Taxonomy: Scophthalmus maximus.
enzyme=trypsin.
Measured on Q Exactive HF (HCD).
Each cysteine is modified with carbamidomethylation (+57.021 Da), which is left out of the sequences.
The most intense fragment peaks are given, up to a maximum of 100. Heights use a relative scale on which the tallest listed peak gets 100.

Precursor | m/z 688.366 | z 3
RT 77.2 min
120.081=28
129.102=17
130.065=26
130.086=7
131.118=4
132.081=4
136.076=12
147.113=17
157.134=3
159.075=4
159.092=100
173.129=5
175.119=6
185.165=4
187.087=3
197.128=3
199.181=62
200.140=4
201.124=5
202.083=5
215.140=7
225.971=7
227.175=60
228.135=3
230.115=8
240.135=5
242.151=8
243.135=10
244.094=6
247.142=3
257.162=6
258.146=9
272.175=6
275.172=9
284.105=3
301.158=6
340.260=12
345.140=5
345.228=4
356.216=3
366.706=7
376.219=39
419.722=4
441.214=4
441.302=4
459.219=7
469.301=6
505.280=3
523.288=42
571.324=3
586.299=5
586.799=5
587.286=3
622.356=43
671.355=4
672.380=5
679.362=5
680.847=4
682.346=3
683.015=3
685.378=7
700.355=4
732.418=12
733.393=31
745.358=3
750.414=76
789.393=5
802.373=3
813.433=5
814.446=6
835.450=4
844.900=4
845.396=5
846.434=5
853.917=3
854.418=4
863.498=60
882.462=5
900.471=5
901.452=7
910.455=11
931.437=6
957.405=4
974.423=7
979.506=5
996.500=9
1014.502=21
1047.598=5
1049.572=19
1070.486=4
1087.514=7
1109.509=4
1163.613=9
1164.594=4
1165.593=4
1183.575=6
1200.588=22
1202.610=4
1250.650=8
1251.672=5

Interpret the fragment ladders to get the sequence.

Converting the precursor at m/z 688.366 (3+) to neutral mass gives 2062.076 Da.

y ions read from the C-terminal end; the starting point is water plus a proton (19.018):
y1 147.113: +128.095 = K
y2 275.172: +128.059 = Q
y3 376.219: +101.047 = T
y4 523.288: +147.069 = F
y5 622.356: +99.068 = V
y6 750.414: +128.058 = Q
y7 863.498: +113.084 = L/I
y8 1049.572: +186.074 = W
y9 1163.613: +114.041 = N
y10 1250.650: +87.037 = S
Subtract the last y ion from the whole peptide (MH+): 812.43 = residues left unassigned

Start at 1.007 (a proton) and follow the b series from the N-terminus:
b2 227.175: +226.168 = tentatively L/I + L/I
b3 340.260: +113.085 = L/I
b4 469.301: +129.041 = E
b6 685.378: +216.077 = perhaps D + T, or E + S (order unknown)
b7 813.433: +128.055 = Q
b8 900.471: +87.038 = S
b9 1014.502: +114.031 = N
b10 1200.588: +186.086 = W

What the steps support is [226.168 Da]LE[216.077 Da]QSNWLQVFTQK; they leave the rest open. Each L may be isoleucine.

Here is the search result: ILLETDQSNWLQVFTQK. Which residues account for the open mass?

The gap of 226.168 is IL, calculated 226.168.
The gap of 216.077 is TD, calculated 216.075.
The whole peptide comes to 2062.074 Da, against 2062.076 measured.

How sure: 99%
Interpreted peaks: {"159.09": "Imm-W", "750.41": "y6", "199.18": "a2", "863.50": "y7", "227.18": "b2", "622.36": "y5", "523.29": "y4", "376.22": "y3", "733.39": "y6-NH3", "120.08": "Imm-F", "1200.59": "b10", "1014.50": "b9", "1049.57": "y8", "147.11": "y1", "129.10": "y1-H2O", "340.26": "b3", "910.46": "y15-NH3^2", "243.14": "LE internal", "1163.61": "y9", "275.17": "y2", "258.15": "y2-NH3", "996.50": "b9-H2O", "1250.65": "y10", "242.15": "LQ internal", "230.12": "TQ internal", "215.14": "LE-CO internal", "685.38": "b6", "130.09": "y1-NH3", "366.71": "y6-H2O^2", "469.30": "b4", "257.16": "y2-H2O", "244.09": "DQ internal", "813.43": "b7", "900.47": "b8", "882.46": "b8-H2O", "345.14": "TDQ internal", "202.08": "SN internal", "200.14": "QV-CO internal", "680.85": "y11-H2O^2", "356.22": "LLE internal", "505.28": "y4-H2O", "228.14": "QV internal", "247.14": "VF internal"}